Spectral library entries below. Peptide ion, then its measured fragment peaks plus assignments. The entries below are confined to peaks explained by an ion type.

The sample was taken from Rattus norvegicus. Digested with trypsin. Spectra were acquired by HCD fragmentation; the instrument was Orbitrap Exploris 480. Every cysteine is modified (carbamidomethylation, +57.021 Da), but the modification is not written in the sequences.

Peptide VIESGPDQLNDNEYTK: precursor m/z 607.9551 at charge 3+
147.113 17 y1
185.165 40 a2
213.159 20 b2
248.161 18 y2
270.111 15 int(GPD)
398.164 10 int(GPDQ)
411.224 23 y3
468.244 11 b5-H2O
473.165 10 int(NDNE)
486.258 15 b5
654.308 14 y5
769.333 43 y6
826.385 12 b8
866.359 32 y7-NH3
883.379 100 y7
996.473 28 y8
Probability: 0.99

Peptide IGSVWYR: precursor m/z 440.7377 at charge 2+
136.076 3 Y immonium
143.118 1 a2
159.092 2 W immonium
171.113 6 b2
175.119 6 y1
240.133 3 b3-H2O
258.144 3 b3
321.156 3 y2-NH3
338.183 4 y2
507.235 5 y3-NH3
524.262 24 y3
623.330 9 y4
710.361 30 y5
749.371 11 y6-H2O
767.383 100 y6
Probability: 0.99

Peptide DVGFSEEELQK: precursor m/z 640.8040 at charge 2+
120.080 45 F immonium
129.103 5 y1-H2O
130.086 6 y1-NH3
147.113 8 y1
187.108 100 a2
215.103 30 b2
258.144 11 y2-NH3
272.123 31 b3
388.255 12 y3
391.199 6 int(VGFS)
475.166 10 int(SEEE)
517.299 10 y4
646.339 21 y5
775.382 18 y6
862.414 73 y7
1009.486 18 y8
1066.502 78 y9
Probability: 0.99

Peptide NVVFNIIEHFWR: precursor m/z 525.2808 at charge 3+
186.124 69 a2
214.118 39 b2
262.119 35 int(FN)
361.191 39 int(VFN)
508.270 24 y3
631.324 25 y9 2+
645.328 50 y4
774.373 73 y5
887.451 100 y6
1000.535 44 y7
1114.588 54 y8
Probability: 0.99

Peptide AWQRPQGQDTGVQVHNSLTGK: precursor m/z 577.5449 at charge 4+
129.102 14 y1-H2O
159.092 12 W immonium
186.125 12 y2-H2O
204.134 15 y2
230.128 35 a2
258.123 22 b2
305.181 15 y3
378.703 8 y7 2+
483.755 20 y9-NH3 2+
492.266 7 y9 2+
505.300 12 y5
510.276 9 int(QRPQ)
619.340 25 y6
620.834 15 y12 2+
621.337 16 y12 2+ 13C
678.342 23 y13 2+
684.017 32 y19 3+
738.380 7 y7-H2O
746.037 9 y20 3+
756.400 100 y7
855.472 31 y8
965.515 8 y9-H2O
966.503 13 y9-NH3
983.531 27 y9
Probability: 0.99